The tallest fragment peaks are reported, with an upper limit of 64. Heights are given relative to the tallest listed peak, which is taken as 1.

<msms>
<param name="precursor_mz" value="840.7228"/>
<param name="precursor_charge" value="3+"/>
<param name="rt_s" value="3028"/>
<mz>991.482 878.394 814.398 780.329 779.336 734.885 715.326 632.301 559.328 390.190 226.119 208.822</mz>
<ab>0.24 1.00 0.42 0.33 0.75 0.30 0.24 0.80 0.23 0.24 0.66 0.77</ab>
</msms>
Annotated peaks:
ion	m/z
internal PQ	226.12
y(6)	632.30
y(7)	779.34
y(8)	878.39
y(9)	991.48
Candidate: LTYDGSIFDEPQYIVM(ox)GGQNEK
Posterior probability: 60%
Precursor neutral mass: 2519.147 Da

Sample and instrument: Sampled organism(s): Amycolatopsis mediterranei S699. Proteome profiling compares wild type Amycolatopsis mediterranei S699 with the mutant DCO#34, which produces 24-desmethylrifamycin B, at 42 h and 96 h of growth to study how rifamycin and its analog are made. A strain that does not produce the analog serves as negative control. Sample details: material: cells. Peptides were generated by digestion with trypsin. The instrument used was Q Exactive.